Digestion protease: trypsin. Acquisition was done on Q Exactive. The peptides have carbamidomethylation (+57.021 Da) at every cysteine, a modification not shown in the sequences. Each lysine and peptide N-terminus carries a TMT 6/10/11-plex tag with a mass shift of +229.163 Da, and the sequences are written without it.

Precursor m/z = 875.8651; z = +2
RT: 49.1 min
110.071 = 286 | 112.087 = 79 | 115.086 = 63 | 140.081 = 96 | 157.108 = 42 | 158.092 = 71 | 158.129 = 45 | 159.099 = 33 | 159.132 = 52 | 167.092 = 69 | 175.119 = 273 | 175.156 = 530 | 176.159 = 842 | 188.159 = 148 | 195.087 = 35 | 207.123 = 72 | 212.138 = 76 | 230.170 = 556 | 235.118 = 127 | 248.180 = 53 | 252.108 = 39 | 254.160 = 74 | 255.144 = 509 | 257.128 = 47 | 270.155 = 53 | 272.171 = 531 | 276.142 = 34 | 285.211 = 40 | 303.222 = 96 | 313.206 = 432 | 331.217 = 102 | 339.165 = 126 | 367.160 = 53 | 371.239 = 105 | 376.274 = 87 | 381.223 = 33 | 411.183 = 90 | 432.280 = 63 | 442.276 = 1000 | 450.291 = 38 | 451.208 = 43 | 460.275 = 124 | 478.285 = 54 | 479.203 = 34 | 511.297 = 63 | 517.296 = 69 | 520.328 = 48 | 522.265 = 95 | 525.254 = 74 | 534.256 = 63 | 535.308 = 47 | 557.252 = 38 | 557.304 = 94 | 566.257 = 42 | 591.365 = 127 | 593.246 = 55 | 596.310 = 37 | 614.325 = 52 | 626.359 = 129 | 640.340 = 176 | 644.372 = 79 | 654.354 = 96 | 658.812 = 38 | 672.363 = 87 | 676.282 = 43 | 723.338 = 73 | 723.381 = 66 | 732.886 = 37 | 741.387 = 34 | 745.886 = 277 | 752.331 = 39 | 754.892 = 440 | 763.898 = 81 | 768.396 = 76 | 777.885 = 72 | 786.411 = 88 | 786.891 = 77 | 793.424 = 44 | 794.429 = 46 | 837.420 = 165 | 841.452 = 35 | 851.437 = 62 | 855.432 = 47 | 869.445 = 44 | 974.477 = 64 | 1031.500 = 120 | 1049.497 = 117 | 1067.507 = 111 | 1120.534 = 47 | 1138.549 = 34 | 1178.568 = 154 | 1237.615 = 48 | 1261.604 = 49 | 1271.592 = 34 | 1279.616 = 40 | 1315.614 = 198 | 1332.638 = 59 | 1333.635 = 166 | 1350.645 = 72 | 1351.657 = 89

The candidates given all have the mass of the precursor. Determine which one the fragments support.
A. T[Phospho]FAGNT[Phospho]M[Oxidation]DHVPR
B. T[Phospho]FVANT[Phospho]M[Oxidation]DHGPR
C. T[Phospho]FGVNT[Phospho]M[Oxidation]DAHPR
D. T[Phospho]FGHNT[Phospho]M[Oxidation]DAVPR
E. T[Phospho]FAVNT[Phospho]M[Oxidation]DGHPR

D, namely T[Phospho]FGHNT[Phospho]M[Oxidation]DAVPR.

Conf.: 99%
Fragment assignments:
mz,ion
110.07,imm. H
112.09,imm. R-NH3
157.11,y1-H2O
158.09,y1-NH3
175.12,y1
230.17,whole tag
254.16,y2-H2O
255.14,y2-NH3
272.17,y2
371.24,y3
411.18,b1
442.28,y4
451.21,y8-H3PO4(2+)
460.28,b2-H3PO4
517.30,b3-H3PO4
557.30,y5
640.34,y6-CH4SO
654.35,b4-H3PO4
752.33,b4
768.40,b5-H3PO4